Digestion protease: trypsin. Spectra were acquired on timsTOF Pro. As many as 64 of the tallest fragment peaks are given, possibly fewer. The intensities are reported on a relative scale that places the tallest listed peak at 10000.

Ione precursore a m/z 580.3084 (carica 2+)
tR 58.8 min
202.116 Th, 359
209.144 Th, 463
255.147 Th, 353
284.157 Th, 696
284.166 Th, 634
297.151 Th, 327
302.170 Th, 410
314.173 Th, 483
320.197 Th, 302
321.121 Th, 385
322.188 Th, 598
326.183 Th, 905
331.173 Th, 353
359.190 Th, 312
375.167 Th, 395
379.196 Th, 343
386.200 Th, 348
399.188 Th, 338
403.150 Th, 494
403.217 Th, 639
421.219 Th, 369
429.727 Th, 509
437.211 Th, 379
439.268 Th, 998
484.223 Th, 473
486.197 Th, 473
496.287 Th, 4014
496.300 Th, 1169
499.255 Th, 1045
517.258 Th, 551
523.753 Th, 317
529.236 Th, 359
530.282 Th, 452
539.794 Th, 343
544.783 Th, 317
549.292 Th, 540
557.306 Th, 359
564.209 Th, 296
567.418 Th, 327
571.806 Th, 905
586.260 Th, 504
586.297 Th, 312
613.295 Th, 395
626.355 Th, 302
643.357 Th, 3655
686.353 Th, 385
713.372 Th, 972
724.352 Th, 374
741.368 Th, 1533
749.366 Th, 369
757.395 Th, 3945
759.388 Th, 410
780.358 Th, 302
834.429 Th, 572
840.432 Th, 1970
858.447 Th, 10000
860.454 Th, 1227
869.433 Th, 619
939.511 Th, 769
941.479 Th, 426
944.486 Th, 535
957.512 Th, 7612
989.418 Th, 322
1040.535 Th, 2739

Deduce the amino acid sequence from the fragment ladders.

The precursor ion (m/z 580.3084, charge 2+) has a neutral mass of 1158.602 Da.

y series | from C-terminus | start H2O + H+ (19.018):
y2 255.147: +236.129 = perhaps H + V (order unknown)
y3 326.183: +71.036 = A
y4 439.268: +113.085 = L/I
y5 496.287: +57.019 = G
y6 643.357: +147.070 = F
y7 757.395: +114.038 = N
y8 858.447: +101.052 = T
y9 957.512: +99.065 = V
How far from the last y ion to MH+? 202.10 = perhaps A + M, or T + T (order unknown)

b ions: N-terminus first, starting mass one proton (1.007):
b? 302.170: +301.163 = unidentified residues
b? 403.217: +101.047 = T
b? 517.258: +114.041 = N
b? 834.429: +317.171 = unidentified residues
Mass difference, last b ion to MH+ minus H2O: 307.17 = unidentified residues

From these steps alone: [202.10 Da]VTNFGLA[236.129 Da]. Read L as L or I.

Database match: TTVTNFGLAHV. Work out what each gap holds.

TT accounts for the 202.10 gap (calc. 202.095).
HV accounts for the 236.129 gap (calc. 236.127).
Peptide mass: 1158.603 Da (calculated).

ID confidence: 0.99
Ions assigned:
- y2+, 255.147
- b3-H2O+, 284.157
- b3+, 302.170
- y6++, 322.188
- y3+, 326.183
- y7++, 379.196
- b4+, 403.217
- y8-NH3++, 421.219
- y8++, 429.727
- y4+, 439.268
- y5+, 496.287
- b5-H2O+, 499.255
- b5+, 517.258
- parent-NH3++, 571.806
- y6+, 643.357
- y7+, 757.395
- b8+, 834.429
- y8-H2O+, 840.432
- y8+, 858.447
- y9-H2O+, 939.511
- y9+, 957.512
- y10-H2O+, 1040.535